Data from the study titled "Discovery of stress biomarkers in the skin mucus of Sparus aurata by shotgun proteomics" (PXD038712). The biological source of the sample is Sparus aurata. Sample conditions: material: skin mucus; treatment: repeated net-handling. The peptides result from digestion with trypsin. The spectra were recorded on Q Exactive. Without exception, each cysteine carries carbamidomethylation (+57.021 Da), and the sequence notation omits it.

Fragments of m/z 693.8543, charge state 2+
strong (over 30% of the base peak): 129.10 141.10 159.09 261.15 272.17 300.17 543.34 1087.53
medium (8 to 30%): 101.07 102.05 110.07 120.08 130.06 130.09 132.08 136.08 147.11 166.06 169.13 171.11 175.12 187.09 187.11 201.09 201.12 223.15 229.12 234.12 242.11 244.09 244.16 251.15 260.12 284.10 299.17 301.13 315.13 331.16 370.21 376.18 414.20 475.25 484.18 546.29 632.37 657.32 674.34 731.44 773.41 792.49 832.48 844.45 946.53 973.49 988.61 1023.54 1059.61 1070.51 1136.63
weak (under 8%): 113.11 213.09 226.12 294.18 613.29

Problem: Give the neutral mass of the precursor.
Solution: It is 1385.694 Da, since (m/z − 1.00728) × 2 gives that value.

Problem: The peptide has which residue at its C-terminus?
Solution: K, that is, lysine.

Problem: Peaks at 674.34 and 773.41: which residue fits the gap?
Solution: gap=99.07; residue=valine (V); residue mass=99.07

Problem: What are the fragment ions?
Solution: 101.07 -> Q immonium | 102.05 -> E immonium | 129.10 -> y1-H2O | 130.09 -> y1-NH3 | 147.11 -> y1 | 159.09 -> W immonium | 261.15 -> y2 | 272.17 -> a2 | 299.17 -> int(AVQ) | 300.17 -> b2 | 315.13 -> int(NEA) | 370.21 -> int(AVQA) | 376.18 -> y3 | 414.20 -> int(NEAV) | 475.25 -> y4 | 546.29 -> y5 | 657.32 -> y6-NH3 | 674.34 -> y6 | 773.41 -> y7 | 844.45 -> y8 | 973.49 -> y9 | 1070.51 -> y10-NH3 | 1087.53 -> y10

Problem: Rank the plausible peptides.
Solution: LWNEAVQAVDNK
Probability correct: 0.99